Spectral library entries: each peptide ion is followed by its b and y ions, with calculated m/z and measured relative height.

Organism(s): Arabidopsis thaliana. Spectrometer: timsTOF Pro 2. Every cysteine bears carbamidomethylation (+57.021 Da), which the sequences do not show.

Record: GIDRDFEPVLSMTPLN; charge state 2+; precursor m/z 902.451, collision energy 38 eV
  343.198   49% "y3"
  444.245   5% "y4"
  575.286   54% "y5"
  662.318   58% "y6"
  775.402   27% "y7"
  833.379   100% "b7"
  971.523   26% "y9"
  1029.500   28% "b9"
  1142.584   25% "b10"
  1229.616   19% "b11"
  1360.657   24% "b12"
  1362.661   5% "y12"
  1461.704   4% "b13"

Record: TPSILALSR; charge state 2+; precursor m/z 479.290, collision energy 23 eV
  446.272   67% "y4"
  559.356   100% "y5"
  672.440   9% "y6"
  759.472   73% "y7"
  856.525   93% "y8"

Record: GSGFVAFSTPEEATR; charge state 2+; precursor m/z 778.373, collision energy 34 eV
  349.151   92% "b4"
  448.219   35% "b5"
  519.256   65% "b6"
  666.325   73% "b7"
  702.342   68% "y6"
  753.357   54% "b8"
  803.389   73% "y7"
  854.404   78% "b9"
  890.421   100% "y8"
  1037.490   55% "y9"
  1108.527   83% "y10"
  1207.595   86% "y11"

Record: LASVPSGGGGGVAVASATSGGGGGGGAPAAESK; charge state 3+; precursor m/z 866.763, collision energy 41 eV
  234.145   54% "y2"
  272.160   100% "b3"
  434.225   53% "y4"
  505.262   50% "y5"
  602.314   65% "y6"
  730.373   22% "y8"
  783.400   94% "b10"
  787.394   99% "y9"
  901.437   46% "y11"
  1010.527   81% "b13"
  1159.534   60% "y15"
  1260.582   63% "y16"

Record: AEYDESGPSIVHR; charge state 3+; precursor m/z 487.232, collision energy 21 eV
  312.178   56% "y2"
  354.711   54% "y6++"
  411.246   100% "y3"
  524.330   53% "y4"
  548.773   61% "y10++"
  611.362   44% "y5"
  630.304   74% "y11++"
  708.415   49% "y6"
  765.437   32% "y7"
  852.469   50% "y8"
  981.511   58% "y9"
  1096.538   13% "y10"

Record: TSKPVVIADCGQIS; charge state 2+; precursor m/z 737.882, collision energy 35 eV
  513.303   31% "b5"
  612.372   58% "b6"
  725.456   46% "b7"
  750.309   54% "y7"
  796.493   100% "b8"
  863.393   60% "y8"
  911.520   67% "b9"
  962.461   75% "y9"
  1071.550   66% "b10"
  1128.572   61% "b11"
  1256.630   36% "b12"

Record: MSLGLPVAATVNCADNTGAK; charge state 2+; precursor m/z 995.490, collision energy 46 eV
  219.080   88% "b2"
  376.219   76% "y4"
  389.185   32% "b4"
  490.262   26% "y5"
  502.269   100% "b5"
  599.322   34% "b6"
  605.289   69% "y6"
  698.391   19% "b7"
  769.428   73% "b8"
  836.357   33% "y8"
  941.512   47% "b10"
  950.400   41% "y9"
  1049.468   12% "y10"
  1150.516   49% "y11"
  1221.553   41% "y12"
  1292.590   46% "y13"
  1391.658   42% "y14"
  1488.711   21% "y15"

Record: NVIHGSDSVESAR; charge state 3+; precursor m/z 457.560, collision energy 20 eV
  281.153   57% "y5++"
  333.188   91% "y3"
  462.231   100% "y4"
  522.739   16% "y10++"
  561.299   62% "y5"
  579.281   52% "y11++"
  628.815   98% "y12++"
  648.331   59% "y6"
  723.342   69% "b7"
  810.374   80% "b8"
  907.412   49% "y9"
  909.442   50% "b9"
  1038.485   35% "b10"

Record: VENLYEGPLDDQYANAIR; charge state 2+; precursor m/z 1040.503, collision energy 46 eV
  343.161   60% "b3"
  359.240   73% "y3"
  456.245   98% "b4"
  619.309   70% "b5"
  748.351   66% "b6"
  805.373   100% "b7"
  950.469   47% "y8"
  1130.536   52% "b10"
  1275.633   44% "y11"
  1332.654   34% "y12"
  1461.697   47% "y13"
  1624.760   54% "y14"

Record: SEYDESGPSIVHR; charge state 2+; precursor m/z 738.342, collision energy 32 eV
  411.246   73% "y3"
  495.172   88% "b4"
  708.415   47% "y6"
  711.247   77% "b6"
  765.437   57% "y7"
  852.469   66% "y8"
  981.511   56% "y9"
  1096.538   100% "y10"
  1259.601   8% "y11"
  1301.564   34% "b12"

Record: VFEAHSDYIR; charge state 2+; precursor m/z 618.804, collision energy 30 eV
  247.144   100% "b2"
  376.187   52% "b3"
  447.224   57% "b4"
  566.293   42% "y4"
  584.283   62% "b5"
  653.325   74% "y5"
  790.384   27% "y6"
  861.421   76% "y7"
  990.464   9% "y8"

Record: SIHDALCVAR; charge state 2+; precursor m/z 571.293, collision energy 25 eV
  338.182   97% "b3"
  524.246   72% "b5"
  618.339   94% "y5"
  637.330   56% "b6"
  804.403   74% "y7"
  941.462   100% "y8"

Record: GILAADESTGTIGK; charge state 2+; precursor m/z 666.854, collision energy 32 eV
  284.197   85% "b3"
  418.266   99% "y4"
  426.271   85% "b5"
  670.341   73% "b7"
  907.437   100% "y9"
  978.474   96% "y10"
  1049.511   74% "y11"
  1162.595   79% "y12"

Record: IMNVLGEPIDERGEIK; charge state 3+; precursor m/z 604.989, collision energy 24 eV
  245.132   78% "b2"
  458.243   44% "b4"
  621.820   44% "y11++"
  678.362   11% "y12++"
  727.896   76% "y13++"
  784.918   100% "y14++"
  846.432   34% "y7"
  850.438   51% "y15++"
  1056.568   44% "y9"
  1242.632   45% "y11"
  1355.717   45% "y12"